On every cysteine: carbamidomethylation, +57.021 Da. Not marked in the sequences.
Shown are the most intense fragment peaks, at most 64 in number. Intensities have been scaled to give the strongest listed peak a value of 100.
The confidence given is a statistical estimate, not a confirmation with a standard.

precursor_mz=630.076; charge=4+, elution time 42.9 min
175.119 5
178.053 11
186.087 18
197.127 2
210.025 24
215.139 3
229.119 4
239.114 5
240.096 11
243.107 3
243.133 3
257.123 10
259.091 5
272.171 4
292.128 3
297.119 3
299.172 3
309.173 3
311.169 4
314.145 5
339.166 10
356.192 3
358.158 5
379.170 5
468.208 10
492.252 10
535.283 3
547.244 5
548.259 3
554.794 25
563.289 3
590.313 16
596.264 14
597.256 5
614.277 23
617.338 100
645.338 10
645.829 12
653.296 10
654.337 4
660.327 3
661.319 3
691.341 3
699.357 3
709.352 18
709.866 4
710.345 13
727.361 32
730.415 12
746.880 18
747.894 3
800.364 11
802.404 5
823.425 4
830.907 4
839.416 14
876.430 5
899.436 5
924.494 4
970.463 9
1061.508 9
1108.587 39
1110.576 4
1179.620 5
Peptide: QQVEEIIGQGQQAPSGHIPFTPR - 0.99
Modified residues: none; Chemical formula: C110H173N33O35; Calculated monoisotopic mass: 2516.2772 Da; Organism: Amycolatopsis mediterranei; Measured neutral mass: 2516.275 Da
Peak assignments: 175.119: y1 +R; 272.171: y2 +P; 617.338: y5 +PFT; 309.173: y5^2+; 730.415: y6 +I; 924.494: y8 +GH; 1108.587: y10 +PS; 554.794: y10^2+; 1179.620: y11 +A; 590.313: y11^2+; 654.337: y12^2+ +Q; 746.880: y14^2+ +GQ; 839.416: y16^2+ +GQ; 257.123: b2 +QQ; 356.192: b3 +V; 614.277: b5 +EE; 727.361: b6 +I; 645.338: y12-18^2+; 645.829: y12-17^2+; 709.866: y13-17^2+; 802.404: y15-17^2+; 830.907: y16-17^2+; 239.114: b2-18; 240.096: b2-17; 339.166: b3-17; 468.208: b4-17; 596.264: b5-18; 597.256: b5-17; 709.352: b6-18; 710.345: b6-17; 823.425: b7-17; 186.087: int. GQ; 215.139: int. EI-28; 229.119: int. VE; 243.107: int. GQG; 243.133: int. EI; 259.091: int. EE; 299.172: int. IGQ; 314.145: int. QGQ; 358.158: int. VEE; 379.170: int. PSGH; 492.252: int. PSGHI

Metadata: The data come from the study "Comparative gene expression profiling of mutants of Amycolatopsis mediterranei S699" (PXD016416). The specimen is from Amycolatopsis mediterranei S699. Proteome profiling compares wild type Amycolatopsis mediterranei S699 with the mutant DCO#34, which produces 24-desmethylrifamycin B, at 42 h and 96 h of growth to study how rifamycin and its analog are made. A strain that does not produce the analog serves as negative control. Conditions of this sample: material: cells. Digestion: trypsin. Instrument used: Q Exactive.